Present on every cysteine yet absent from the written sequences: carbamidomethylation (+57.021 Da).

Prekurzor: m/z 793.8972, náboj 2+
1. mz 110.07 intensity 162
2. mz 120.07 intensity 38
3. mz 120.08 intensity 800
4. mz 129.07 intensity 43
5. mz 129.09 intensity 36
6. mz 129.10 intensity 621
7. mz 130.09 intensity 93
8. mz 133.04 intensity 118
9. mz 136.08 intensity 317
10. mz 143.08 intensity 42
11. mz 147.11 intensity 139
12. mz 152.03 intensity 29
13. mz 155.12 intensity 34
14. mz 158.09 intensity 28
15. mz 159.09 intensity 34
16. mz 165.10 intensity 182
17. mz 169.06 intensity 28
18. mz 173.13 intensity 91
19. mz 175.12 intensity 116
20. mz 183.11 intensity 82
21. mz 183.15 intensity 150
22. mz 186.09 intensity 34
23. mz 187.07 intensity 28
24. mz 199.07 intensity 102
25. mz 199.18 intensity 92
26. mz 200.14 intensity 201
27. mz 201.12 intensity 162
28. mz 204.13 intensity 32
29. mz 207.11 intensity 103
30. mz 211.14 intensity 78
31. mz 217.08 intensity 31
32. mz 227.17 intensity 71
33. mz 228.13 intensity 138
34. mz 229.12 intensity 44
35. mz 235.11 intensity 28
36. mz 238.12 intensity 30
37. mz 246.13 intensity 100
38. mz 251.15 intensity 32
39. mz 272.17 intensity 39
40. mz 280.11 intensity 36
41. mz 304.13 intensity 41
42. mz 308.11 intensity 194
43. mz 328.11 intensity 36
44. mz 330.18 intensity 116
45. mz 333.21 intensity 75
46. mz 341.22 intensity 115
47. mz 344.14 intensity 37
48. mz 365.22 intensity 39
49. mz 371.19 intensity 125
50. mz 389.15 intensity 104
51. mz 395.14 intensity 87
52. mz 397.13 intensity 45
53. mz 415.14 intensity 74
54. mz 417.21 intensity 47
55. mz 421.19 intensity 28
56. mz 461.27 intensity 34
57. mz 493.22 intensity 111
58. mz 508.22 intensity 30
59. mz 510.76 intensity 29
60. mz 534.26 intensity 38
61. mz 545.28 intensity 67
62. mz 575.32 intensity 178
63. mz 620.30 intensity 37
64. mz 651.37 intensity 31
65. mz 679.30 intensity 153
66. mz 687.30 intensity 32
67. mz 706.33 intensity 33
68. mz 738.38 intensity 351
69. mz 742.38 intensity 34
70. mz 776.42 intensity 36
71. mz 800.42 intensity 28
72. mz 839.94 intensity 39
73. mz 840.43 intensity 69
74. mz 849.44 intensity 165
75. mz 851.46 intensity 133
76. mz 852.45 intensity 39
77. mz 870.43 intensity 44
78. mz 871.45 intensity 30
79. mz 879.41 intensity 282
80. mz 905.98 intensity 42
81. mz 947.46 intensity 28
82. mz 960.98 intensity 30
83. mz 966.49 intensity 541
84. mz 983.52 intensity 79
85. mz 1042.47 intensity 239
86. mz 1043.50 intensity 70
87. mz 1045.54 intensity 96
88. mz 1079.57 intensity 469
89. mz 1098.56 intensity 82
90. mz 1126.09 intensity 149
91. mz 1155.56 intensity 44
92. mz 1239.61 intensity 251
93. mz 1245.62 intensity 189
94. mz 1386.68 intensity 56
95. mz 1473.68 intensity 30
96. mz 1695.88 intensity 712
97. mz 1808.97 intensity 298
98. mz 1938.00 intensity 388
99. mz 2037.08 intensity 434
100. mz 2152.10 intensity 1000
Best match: ISFCLDIYNQSVK 99%
Chemical formula: C71H111N17O22S
Theoretical neutral mass: 1585.7810 Da
Precursor mass error: -0.7 ppm
Bond coverage: 11 of 12
Protein match: 26S proteasome regulatory subunit RPN3 (NEMVEDRAFT_v1g233482, A7SQQ7)
Position in protein: 442-454
Labelled peaks: Imm-F = 120.08, y1-H2O+ = 129.10, y1-NH3+ = 130.09, Imm-C(cam) = 133.04, Imm-Y = 136.08, y1+ = 147.11, a2+ = 173.13, b2-H2O+ = 183.11, b2+ = 201.12, b3-H2O+ = 330.18, y3+ = 333.21, CLD internal = 389.15, SFC internal = 395.14, FCL internal = 421.19, y4+ = 461.27, b4+ = 508.22, y5+ = 575.32, y10++ = 620.30, y6+ = 738.38, y7+ = 851.46, y8+ = 966.49, y9+ = 1079.57, y10+ = 1239.61, y11+ = 1386.68, y12+ = 1473.68

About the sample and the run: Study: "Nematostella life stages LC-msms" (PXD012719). In terms of species, the sample is from Nematostella vectensis. The proteins were cleaved with trypsin. Instrument for these spectra: Q Exactive. Fragment m/z values are singly charged equivalents where a charge could be assigned, and as recorded otherwise.